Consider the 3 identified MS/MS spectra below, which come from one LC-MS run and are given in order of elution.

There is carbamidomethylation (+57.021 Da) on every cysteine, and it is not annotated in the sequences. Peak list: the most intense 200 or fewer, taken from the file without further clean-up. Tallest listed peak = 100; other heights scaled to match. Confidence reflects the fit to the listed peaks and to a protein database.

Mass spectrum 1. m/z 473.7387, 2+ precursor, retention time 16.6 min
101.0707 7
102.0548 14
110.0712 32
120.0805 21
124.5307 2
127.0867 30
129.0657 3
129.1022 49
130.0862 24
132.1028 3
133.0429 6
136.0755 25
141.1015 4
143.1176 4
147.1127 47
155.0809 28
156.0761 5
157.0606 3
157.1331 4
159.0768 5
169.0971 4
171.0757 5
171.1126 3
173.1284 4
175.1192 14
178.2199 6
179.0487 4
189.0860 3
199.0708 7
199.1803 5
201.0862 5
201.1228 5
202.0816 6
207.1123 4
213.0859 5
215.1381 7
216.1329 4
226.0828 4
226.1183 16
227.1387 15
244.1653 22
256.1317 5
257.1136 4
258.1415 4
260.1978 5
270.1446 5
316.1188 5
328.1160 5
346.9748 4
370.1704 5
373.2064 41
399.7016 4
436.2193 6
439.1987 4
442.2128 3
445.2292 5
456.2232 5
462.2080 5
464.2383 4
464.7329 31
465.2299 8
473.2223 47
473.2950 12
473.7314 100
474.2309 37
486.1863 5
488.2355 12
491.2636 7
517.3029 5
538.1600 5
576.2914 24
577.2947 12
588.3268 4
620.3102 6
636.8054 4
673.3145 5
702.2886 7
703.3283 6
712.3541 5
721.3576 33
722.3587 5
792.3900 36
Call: GPATEACLK (very strong)
Elemental formula: C39H67N11O14S; Share of listed intensity explained: 50%; Bond coverage: 7 of 8; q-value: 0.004; Precursor neutral mass: 945.463 Da; Stretches of unproven order: A6-C7
Annotation:
  147.11 y1
  260.20 y2
  491.26 y4
  620.31 y5
  721.36 y6
  792.39 y7
  445.23 y8^2
  155.08 b2
  226.12 b3
  129.10 y1-18
  130.09 y1-17
  436.22 y8-18^2
  127.09 a2
  464.73 precursor-18^2
  473.73 precursor^2
  270.14 internal PAT
  102.05 imm E
  133.04 imm C(cam)
  465.23 precursor-18^2 isotope
  474.23 precursor^2 isotope
  722.36 y6 isotope

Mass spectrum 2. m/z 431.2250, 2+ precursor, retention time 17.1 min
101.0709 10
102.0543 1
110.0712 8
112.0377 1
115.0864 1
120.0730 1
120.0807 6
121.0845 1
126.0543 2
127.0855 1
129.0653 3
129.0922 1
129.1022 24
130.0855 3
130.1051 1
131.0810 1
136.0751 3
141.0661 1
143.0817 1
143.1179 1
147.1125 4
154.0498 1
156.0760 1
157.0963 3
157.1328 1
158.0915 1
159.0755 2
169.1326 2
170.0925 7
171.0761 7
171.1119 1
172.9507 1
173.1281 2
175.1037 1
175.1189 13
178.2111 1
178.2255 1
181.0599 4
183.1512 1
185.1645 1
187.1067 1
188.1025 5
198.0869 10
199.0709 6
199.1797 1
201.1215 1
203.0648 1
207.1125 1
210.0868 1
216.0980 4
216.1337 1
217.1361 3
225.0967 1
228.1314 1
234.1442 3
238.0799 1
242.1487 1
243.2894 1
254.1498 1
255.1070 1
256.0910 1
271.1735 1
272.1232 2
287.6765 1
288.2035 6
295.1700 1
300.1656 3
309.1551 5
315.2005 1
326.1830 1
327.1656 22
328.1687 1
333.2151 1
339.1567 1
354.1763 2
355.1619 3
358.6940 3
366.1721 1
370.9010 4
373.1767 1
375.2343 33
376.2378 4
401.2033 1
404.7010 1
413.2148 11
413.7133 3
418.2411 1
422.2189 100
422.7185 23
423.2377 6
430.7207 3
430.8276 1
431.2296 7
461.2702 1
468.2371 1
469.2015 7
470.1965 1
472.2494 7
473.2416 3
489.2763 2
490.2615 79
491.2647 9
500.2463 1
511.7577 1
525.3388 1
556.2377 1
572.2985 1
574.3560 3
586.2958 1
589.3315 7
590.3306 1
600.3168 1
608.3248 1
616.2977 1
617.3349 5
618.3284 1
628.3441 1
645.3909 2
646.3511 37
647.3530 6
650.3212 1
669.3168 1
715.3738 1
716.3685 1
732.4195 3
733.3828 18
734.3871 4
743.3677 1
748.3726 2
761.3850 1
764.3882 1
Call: QSGVDSLR (very strong)
Elemental formula: C34H60N12O14; Share of listed intensity explained: 71%; Bond coverage: 7 of 7; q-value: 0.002; Precursor neutral mass: 860.435 Da; Stretches of unproven order: none
Annotation:
  175.12 y1
  288.20 y2
  375.23 y3
  490.26 y4
  589.33 y5
  295.17 y5^2
  646.35 y6
  733.38 y7
  216.10 b2
  158.09 y1-17
  271.17 y2-17
  472.25 y4-18
  572.30 y5-17
  628.34 y6-18
  715.37 y7-18
  198.09 b2-18
  199.07 b2-17
  255.11 b3-18
  256.09 b3-17
  354.18 b4-18
  355.16 b4-17
  469.20 b5-18
  556.24 b6-18
  669.32 b7-18
  101.07 a1
  188.10 a2
  422.22 precursor-18^2
  431.23 precursor^2
  129.10 internal GV-28
  157.10 internal GV
  173.13 internal SL-28
  201.12 internal SL
  203.06 internal DS
  272.12 internal GVD
  130.11 internal GV-28 isotope
  376.24 y3 isotope
  422.72 precursor-18^2 isotope
  470.20 b5-18 isotope
  491.26 y4 isotope
  590.33 y5 isotope
  647.35 y6 isotope
  716.37 y7-18 isotope
  734.39 y7 isotope

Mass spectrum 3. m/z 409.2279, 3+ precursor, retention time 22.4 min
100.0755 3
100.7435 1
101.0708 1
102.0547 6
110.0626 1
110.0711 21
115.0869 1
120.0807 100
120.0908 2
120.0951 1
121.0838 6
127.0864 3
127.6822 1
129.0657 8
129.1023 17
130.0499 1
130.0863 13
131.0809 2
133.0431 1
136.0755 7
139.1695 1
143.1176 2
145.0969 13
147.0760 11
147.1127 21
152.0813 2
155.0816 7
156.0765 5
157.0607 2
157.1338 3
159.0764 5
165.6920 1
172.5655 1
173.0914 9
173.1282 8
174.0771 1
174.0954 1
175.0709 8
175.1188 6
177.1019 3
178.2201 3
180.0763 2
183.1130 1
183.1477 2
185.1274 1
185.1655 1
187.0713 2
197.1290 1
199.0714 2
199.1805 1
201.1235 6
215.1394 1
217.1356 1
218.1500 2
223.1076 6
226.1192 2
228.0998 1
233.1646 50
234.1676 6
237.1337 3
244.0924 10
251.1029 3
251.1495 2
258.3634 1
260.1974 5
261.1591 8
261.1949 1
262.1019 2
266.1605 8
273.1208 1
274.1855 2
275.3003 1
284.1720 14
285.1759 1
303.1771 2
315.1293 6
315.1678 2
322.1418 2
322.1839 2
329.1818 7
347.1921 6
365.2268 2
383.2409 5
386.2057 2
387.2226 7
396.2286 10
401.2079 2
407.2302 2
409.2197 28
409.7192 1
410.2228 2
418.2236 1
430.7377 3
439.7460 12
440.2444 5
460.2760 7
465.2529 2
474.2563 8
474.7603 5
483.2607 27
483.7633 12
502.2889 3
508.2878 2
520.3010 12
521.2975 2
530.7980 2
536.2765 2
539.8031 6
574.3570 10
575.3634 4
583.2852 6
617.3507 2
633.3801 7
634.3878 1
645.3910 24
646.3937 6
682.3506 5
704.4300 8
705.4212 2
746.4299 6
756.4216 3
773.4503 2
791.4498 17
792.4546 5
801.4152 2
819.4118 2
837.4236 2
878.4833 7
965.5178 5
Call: FLSSSALHVHK (very strong)
Elemental formula: C56H88N16O15; Share of listed intensity explained: 67%; Bond coverage: 9 of 10; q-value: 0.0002; Precursor neutral mass: 1224.662 Da; Stretches of unproven order: S5-A6
Annotation:
  147.11 y1
  284.17 y2
  383.24 y3
  520.30 y4
  633.38 y5
  791.45 y7
  396.23 y7^2
  878.48 y8
  439.75 y8^2
  965.52 y9
  483.26 y9^2
  539.80 y10^2
  261.16 b2
  129.10 y1-18
  130.09 y1-17
  266.16 y2-18
  365.23 y3-18
  502.29 y4-18
  773.45 y7-18
  387.22 y7-18^2
  430.74 y8-18^2
  474.26 y9-18^2
  530.80 y10-18^2
  233.16 a2
  131.08 internal SA-28
  147.08 internal SS-28
  157.06 internal SS-18
  157.13 internal AL-28
  159.08 internal SA
  173.13 internal LS-28
  175.07 internal SS
  183.11 internal LS-18
  185.13 internal AL
  201.12 internal LS
  237.13 internal HV
  244.09 internal SSS-18
  251.15 internal LH
  262.10 internal SSS
  322.18 internal ALH
  409.22 internal SALH
  110.07 imm H
  120.08 imm F
  121.08 imm F isotope
  234.17 a2 isotope
  285.18 y2 isotope
  410.22 internal SALH isotope
  440.24 y8^2 isotope
  474.76 y9-18^2 isotope
  483.76 y9^2 isotope
  521.30 y4 isotope
  634.39 y5 isotope
  792.45 y7 isotope

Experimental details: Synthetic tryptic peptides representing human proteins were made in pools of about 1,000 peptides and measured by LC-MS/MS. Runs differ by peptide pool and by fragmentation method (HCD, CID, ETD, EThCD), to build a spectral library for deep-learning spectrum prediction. The sample: run type: standard; material: synthetic tryptic peptide pool. Tandem mass spectra were obtained on Orbitrap Fusion ETD by means of HCD fragmentation. The sample consists of synthetic peptides.